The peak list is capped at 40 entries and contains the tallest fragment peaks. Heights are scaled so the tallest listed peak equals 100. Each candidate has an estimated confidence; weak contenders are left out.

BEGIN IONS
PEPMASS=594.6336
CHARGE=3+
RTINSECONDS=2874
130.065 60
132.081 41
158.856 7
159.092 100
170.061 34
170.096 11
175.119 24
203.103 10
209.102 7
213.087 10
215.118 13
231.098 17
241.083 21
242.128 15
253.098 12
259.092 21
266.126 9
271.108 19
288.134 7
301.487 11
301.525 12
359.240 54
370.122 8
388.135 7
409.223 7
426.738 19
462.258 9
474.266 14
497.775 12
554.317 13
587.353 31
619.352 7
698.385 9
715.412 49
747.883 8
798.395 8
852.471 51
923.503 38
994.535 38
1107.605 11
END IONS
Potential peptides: {"WTEEELAAHQLDALR": "confident, 99%"}
PTMs: none
Formula: C78H120N22O26
Matched intensity: 70%
Measured neutral mass: 1780.879 Da
Identified fragments: imm(W) at 159.09; y3 at 359.24; y7 at 852.47; y6 at 715.41; y8 at 923.50; y9 at 994.54; y5 at 587.35; y1 at 175.12; int. EE-18 at 241.08; int. EE at 259.09; y7(2+) at 426.74; int. TE at 231.10; y4 at 474.27; y10(2+) at 554.32; y9(2+) at 497.78; int. TE-28 at 203.10; int. TE-18 at 213.09; int. HQ at 266.13; y6-17 at 698.39; y8(2+) at 462.26; y13(2+) at 747.88; int. EEE-18 at 370.12; y14(2+) at 798.40; b2 at 288.13; int. AH at 209.10; int. EEE at 388.14

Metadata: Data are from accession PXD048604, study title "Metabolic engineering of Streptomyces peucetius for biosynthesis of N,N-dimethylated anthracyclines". The origin of the sample is Streptomyces peucetius subsp. caesius. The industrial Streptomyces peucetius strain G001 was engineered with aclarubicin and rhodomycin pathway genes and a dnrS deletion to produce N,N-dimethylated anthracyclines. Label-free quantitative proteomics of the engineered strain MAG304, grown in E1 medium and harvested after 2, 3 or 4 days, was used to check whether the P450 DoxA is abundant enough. Proteins were digested with trypsin. Spectra were recorded on Q Exactive HF using HCD fragmentation.